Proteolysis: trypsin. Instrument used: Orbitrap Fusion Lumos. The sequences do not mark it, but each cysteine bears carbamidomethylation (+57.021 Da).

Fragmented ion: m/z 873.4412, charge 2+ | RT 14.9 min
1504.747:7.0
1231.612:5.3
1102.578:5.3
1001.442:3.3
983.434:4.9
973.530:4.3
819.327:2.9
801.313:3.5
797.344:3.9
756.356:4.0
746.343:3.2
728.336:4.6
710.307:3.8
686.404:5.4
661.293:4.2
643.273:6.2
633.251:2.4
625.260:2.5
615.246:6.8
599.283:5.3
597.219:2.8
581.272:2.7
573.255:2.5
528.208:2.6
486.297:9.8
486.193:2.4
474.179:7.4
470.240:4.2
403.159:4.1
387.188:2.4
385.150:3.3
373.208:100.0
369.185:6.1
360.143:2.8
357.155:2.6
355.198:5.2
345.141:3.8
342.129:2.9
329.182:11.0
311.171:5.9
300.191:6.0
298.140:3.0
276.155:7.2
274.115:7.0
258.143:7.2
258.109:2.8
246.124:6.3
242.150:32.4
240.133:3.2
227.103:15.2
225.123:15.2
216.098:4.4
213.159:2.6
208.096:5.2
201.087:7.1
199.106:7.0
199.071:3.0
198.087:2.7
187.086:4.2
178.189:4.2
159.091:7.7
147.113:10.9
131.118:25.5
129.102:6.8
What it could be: {"LQSWEETWSLIPEK": 0.99}
Modifications: none
Molecular formula: C81H120N18O25
Calculated mass: 1744.8672 Da
Error: +0.4 ppm
Matched intensity: 61%
Bonds covered: 10 of 13
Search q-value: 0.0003
Precursor neutral mass: 1744.868 Da
Fragment matches: 129.102 (y1-H2O) | 147.113 (y1) | 159.091 (Imm-W) | 198.087 (internal QS-H2O) | 199.106 (internal PE-CO) | 216.098 (internal QS) | 225.123 (b2-NH3) | 227.103 (internal PE) | 242.150 (b2) | 258.143 (y2-H2O) | 276.155 (y2) | 311.171 (b3-H2O) | 329.182 (b3) | 342.129 (internal EET-H2O) | 355.198 (y3-H2O) | 360.143 (internal EET) | 373.208 (y3) | 385.150 (internal SWE-H2O) | 403.159 (internal SWE) | 486.297 (y4) | 686.404 (y6) | 973.530 (y8) | 1102.578 (y9) | 1231.612 (y10) | 1504.747 (y12)